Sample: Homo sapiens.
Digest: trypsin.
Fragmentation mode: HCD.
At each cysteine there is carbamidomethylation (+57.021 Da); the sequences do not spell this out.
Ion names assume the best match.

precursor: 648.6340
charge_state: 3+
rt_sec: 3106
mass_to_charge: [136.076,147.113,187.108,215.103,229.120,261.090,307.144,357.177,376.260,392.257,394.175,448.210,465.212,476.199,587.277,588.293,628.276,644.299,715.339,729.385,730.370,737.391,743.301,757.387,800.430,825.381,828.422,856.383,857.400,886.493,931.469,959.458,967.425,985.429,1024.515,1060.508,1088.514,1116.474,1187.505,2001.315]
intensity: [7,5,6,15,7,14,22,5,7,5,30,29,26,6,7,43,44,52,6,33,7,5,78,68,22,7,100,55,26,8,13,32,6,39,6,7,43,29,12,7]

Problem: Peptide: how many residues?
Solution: The peptide is 17 residues long.

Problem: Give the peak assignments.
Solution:
y1 +K	147.113
y2 +C	307.144
y3 +S	394.175
y4 +A	465.212
y5 +Y	628.276
y6 +D	743.301
y7 +I	856.383
y8 +E	985.429
y9 +M	1116.474
y10 +A	1187.505
b5	587.277
b6 +G	644.299
b7 +I	757.387
b8 +A	828.422
b9 +M	959.458
b10 +E	1088.514
y8-H2O	967.425
a7	729.385
a8	800.430
a9	931.469
a10	1060.508
int(ID)	229.120
int(ME)	261.090
imm Y	136.076

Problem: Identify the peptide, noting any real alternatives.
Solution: ERATEGIAMEIDYASCK
Certainty: almost certain, 99%
Could also be: n/a

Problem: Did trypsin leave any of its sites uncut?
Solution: missed=1; after R2.

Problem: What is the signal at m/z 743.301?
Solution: The signal at m/z 743.301 corresponds to y6, namely the last 6 residues (DYASCK), charge 1+.

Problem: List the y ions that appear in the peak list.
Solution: y1, y2, y3, y4, y5, y6, y7, y8, y9 and y10.